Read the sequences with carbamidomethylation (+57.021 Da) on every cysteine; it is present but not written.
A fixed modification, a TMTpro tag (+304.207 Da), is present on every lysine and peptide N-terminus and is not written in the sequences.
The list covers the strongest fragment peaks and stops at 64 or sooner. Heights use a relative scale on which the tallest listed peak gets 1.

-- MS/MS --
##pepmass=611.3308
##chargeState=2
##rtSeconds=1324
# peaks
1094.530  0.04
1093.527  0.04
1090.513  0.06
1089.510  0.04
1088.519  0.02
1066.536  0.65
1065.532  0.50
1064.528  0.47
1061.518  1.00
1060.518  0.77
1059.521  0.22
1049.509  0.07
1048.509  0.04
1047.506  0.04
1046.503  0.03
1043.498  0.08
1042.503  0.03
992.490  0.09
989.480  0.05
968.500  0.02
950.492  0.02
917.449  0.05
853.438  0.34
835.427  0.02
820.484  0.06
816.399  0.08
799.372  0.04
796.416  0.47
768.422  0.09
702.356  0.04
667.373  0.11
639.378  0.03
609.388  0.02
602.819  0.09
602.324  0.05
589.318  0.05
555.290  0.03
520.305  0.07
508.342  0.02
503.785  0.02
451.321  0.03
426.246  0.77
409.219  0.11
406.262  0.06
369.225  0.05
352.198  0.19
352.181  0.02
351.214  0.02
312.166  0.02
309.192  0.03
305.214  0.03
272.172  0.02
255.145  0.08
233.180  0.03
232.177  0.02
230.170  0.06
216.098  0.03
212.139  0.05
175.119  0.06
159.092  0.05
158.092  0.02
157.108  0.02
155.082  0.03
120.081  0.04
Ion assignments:
175.12,y1
272.17,y2
369.23,y3
426.25,y4
555.29,y5
702.36,y6
816.40,y7
406.26,b1
520.31,b2
667.37,b3
796.42,b4
853.44,b5
950.49,b6
157.11,y1-H2O
158.09,y1-NH3
255.15,y2-NH3
351.21,y3-H2O
352.20,y3-NH3
409.22,y4-NH3
799.37,y7-NH3
835.43,b5-H2O
639.38,a3
768.42,a4
602.32,parent-H2O(2+)
602.82,parent-NH3(2+)
120.08,imm. F
305.21,cleaved tag
Sequences that fit:
* TNFEGPPR, high, 99%
PTMs: only the fixed ones | Formula: C48[13C]7H85N13[15N]2O16 | Theoretical neutral mass: 1220.6474 Da | Precursor error: -0.3 ppm | Bonds covered: 7 of 7 | Neutral mass: 1220.647 Da

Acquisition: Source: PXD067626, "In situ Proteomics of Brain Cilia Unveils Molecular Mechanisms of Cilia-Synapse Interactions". The sample under study is from Mus musculus. Experimental condition: extract: streptavidin-enriched biotinylated proteins; fraction: fraction 5. Proteolysis: trypsin. For these spectra the fragmentation method was HCD.